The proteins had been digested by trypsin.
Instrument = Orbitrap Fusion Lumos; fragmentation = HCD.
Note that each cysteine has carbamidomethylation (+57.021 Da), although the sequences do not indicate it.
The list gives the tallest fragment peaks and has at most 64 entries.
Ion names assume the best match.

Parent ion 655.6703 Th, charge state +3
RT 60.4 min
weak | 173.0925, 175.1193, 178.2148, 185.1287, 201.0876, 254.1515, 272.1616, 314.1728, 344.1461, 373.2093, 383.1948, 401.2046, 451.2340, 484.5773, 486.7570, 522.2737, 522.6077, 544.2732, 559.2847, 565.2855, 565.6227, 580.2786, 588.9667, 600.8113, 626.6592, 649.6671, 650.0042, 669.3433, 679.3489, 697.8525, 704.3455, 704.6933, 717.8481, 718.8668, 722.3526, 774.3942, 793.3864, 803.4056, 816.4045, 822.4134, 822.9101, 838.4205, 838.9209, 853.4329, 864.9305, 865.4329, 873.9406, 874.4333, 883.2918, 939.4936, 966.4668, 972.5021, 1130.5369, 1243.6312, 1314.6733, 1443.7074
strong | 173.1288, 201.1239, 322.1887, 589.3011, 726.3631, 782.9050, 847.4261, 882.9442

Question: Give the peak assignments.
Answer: y15++ at 882.9442; a2 at 173.1288; y12++ at 726.3631; y13++ at 782.9050; y14++ at 847.4261; b2 at 201.1239; y15+++ iso1 at 589.3011; y2 at 322.1887; b3 at 272.1616; y15+++ at 588.9667; b4 at 401.2046; y11++ at 697.8525; AE internal at 201.0876; y15-NH3++ at 874.4333; y7++ at 486.7570; y14-NH3++ at 838.9209; y14-H2O++ at 838.4205; y10++ at 669.3433; y7 at 972.5021; y1 at 175.1193; y13-NH3++ at 774.3942; y6 at 816.4045; y14+++ iso1 at 565.6227; LAE internal at 314.1728; y16+++ at 626.6592; AE-CO internal at 173.0925; y3 at 451.2340; a4 at 373.2093; y9++ at 600.8113; y12-NH3++ at 717.8481; y4 at 580.2786; b8++ at 383.1948; y14+++ at 565.2855; y15-H2O++ at 873.9406; parent-NH3+++ at 650.0042; b15++ iso1 at 822.9101; y8++ at 544.2732; y5 at 679.3489; b15++ at 822.4134; LA internal at 185.1287; parent-H2O+++ at 649.6671; b3-H2O at 254.1515; y16++ at 939.4936

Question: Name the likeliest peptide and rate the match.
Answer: SLAELGGHLDRHVEEFR, probability 0.99